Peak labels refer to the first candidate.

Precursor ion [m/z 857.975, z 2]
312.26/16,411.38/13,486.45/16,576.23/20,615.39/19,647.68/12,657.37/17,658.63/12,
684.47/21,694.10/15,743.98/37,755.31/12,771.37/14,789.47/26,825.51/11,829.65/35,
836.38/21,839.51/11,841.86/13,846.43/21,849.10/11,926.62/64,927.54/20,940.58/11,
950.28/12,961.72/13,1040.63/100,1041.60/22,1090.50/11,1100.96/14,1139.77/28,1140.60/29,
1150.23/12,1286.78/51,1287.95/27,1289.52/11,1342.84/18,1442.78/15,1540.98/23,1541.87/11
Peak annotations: [(486.45, "y4+"), (615.39, "y5+ +E"), (829.65, "y7+ +LT"), (926.62, "y8+ +P"), (1040.63, "y9+ +N"), (1139.77, "y10+ +V"), (1286.78, "y11+ +M[Oxidation]"), (743.98, "y13++ +TV"), (576.23, "b5+"), (789.47, "b7+ +VN"), (1342.84, "b12+"), (1540.98, "b14+ +VV"), (312.26, "b3-H2O+"), (411.38, "b4-H2O+"), (657.37, "b6-H2O+"), (771.37, "b7-H2O+"), (849.10, "precursor-H2O++"), (927.54, "y8+ iso1"), (1041.60, "y9+ iso1"), (1287.95, "y11+ iso1"), (1541.87, "b14+ iso1")]
Assignment: DITVM[Oxidation]VNPLTEIVVR, probability 0.99
PTMs: oxidation on M5 | Formula: C75H131N19O24S | Calculated mass: 1713.9335 Da | Share of listed intensity explained: 68% | Bonds covered: 10 of 14 | Measured neutral mass: 1713.935 Da

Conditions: Organisms in this study: Bathymodiolus thermophilus and Bathymodiolus azoricus. The sample: material: gill tissue. The digest was prepared with trypsin. MS2 resolution: low (0.5 m/z tolerance).